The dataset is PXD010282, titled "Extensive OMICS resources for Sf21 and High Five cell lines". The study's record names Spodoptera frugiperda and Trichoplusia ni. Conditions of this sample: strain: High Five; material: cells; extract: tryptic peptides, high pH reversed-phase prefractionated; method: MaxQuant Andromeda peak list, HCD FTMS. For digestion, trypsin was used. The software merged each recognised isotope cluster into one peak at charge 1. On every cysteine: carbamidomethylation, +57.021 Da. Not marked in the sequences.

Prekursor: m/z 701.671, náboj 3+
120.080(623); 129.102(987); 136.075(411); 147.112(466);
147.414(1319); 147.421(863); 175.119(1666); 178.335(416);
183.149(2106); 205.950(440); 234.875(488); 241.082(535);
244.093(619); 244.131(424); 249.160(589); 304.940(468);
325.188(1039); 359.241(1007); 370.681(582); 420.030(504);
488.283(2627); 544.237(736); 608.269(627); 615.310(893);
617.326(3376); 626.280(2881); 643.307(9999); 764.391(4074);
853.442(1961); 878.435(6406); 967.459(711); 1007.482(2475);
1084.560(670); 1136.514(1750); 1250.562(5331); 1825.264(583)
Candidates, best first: {"KDENGVPINEENFEEAIR": "99%"}
Mods: none | Molecular formula: C89H139N25O34 | Calculated monoisotopic mass: 2101.9916 Da | Bond coverage: 13 of 17 | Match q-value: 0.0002 | Order not fixed by the main ion series: K1-D2, E3-G5, A16-I17
Peak assignments: 120.080 (imm. F), 175.119 (y1), 244.093 (int. EN), 244.131 (b2), 325.188 (int. PIN), 359.241 (y3), 370.681 (b7^2+), 488.283 (y4), 544.237 (b5), 615.310 (a6), 617.326 (y5), 626.280 (b6-NH3), 643.307 (b6), 764.391 (y6), 853.442 (b8), 878.435 (y7), 1007.482 (y8), 1136.514 (y9), 1250.562 (y10)